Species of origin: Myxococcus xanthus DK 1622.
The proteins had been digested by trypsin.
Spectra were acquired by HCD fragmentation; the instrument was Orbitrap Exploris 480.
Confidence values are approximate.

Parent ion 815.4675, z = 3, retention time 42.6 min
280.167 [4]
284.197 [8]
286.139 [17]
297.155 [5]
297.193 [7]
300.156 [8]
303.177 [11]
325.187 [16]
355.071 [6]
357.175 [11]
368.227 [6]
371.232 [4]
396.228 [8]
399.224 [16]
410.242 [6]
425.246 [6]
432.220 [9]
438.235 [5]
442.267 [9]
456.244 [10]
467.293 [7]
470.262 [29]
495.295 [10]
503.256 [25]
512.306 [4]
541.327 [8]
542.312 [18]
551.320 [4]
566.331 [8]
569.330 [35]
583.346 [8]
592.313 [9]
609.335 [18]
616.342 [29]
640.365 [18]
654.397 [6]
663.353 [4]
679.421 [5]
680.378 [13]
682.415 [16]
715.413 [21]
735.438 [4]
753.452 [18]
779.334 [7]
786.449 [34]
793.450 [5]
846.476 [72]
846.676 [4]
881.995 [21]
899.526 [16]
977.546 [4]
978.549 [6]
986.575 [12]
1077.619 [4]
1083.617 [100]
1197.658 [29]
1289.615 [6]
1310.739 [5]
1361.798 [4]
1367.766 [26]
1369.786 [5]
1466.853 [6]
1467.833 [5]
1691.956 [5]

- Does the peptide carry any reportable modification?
  None to report.

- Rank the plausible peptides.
  GLDLAVIAPGAVGLNPSLAVLAEGAR
ID confidence: 99%

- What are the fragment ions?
  303.177  y3 +GAR
432.220  y4 +E
503.256  y5 +A
616.342  y6 +L
715.413  y7 +V
786.449  y8 +A
899.526  y9 +L
986.575  y10 +S
1083.617  y11 +P
542.312  y11^2+
1197.658  y12 +N
1310.739  y13 +L
1367.766  y14 +G
1466.853  y15 +V
1691.956  y18 +PGA
846.476  y18^2+
881.995  y19^2+ +A
286.139  b3 +GLD
399.224  b4 +L
470.262  b5 +A
569.330  b6 +V
682.415  b7 +I
753.452  b8 +A
1077.619  b12
1361.798  b15 +GLN
551.320  b6-H2O
735.438  b8-H2O
371.232  a4
442.267  a5
284.197  int(LAV)
297.155  int(APGA)
300.156  int(DLA)
325.187  int(LNP)
495.295  int(PGAVGL)

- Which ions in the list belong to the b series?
  b3, b4, b5, b6, b7, b8, b12 and b15.

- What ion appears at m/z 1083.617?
  The peak at m/z 1083.617 belongs to y11, i.e. the last 11 residues (PSLAVLAEGAR), charge 1+.